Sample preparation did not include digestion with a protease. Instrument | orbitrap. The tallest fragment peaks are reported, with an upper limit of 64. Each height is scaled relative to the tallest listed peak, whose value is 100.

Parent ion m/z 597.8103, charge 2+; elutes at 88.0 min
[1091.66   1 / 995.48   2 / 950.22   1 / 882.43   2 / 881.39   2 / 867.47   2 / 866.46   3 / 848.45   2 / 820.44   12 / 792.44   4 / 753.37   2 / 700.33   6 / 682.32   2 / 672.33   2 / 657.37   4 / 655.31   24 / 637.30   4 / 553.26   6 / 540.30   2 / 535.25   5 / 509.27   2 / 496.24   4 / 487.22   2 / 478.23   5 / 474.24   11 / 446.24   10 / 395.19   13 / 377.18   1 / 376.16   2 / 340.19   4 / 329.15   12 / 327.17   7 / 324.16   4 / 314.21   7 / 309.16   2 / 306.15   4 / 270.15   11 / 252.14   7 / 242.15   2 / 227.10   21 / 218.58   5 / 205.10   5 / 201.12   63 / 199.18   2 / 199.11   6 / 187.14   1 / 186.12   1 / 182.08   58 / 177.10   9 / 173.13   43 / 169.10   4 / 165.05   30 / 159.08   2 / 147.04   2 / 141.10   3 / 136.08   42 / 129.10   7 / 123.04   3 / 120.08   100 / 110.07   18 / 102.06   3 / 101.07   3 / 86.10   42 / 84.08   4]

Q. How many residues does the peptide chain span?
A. Residues: 11.

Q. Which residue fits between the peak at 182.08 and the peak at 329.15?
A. A residue mass of 147.07, that of phenylalanine (F), matches the observed gap of 147.07.

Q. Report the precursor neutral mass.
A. The neutral mass is 1193.606 Da, from (m/z − 1.00728) × 2.

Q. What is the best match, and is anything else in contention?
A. TVIPEPATGFY
Conf.: high
Other contenders: none found

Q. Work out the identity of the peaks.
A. 182.08 (y1); 329.15 (y2); 487.22 (y4); 655.31 (y6); 881.39 (y8); 201.12 (b2); 314.21 (b3); 540.30 (b5); 866.46 (b9); 637.30 (y6-H2O); 848.45 (b9-H2O); 173.13 (a2); 141.10 (int. PA-CO); 159.08 (int. TG); 169.10 (int. PA); 177.10 (int. GF-CO); 199.11 (int. PE-CO); 205.10 (int. GF); 227.10 (int. PE); 252.14 (int. PAT-H2O); 270.15 (int. PAT); 306.15 (int. TGF); 324.16 (int. PEP); 327.17 (int. PATG); 340.19 (int. IPE); 377.18 (int. ATGF); 395.19 (int. PEPA); 474.24 (int. PATGF); 496.24 (int. PEPAT); 553.26 (int. PEPATG); 86.10 (Imm-L/I); 102.06 (Imm-E); 120.08 (Imm-F); 136.08 (Imm-Y)

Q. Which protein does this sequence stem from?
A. Intraflagellar transport protein 57 homolog (IFT57, Q9NWB7), residues 419 to 429.

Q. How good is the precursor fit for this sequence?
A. Calculation gives m/z 597.8057, hence an error of +7.7 ppm.

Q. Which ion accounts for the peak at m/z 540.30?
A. The peak at m/z 540.30 is the ion b5, which here means the first 5 residues (TVIPE), charge 1+.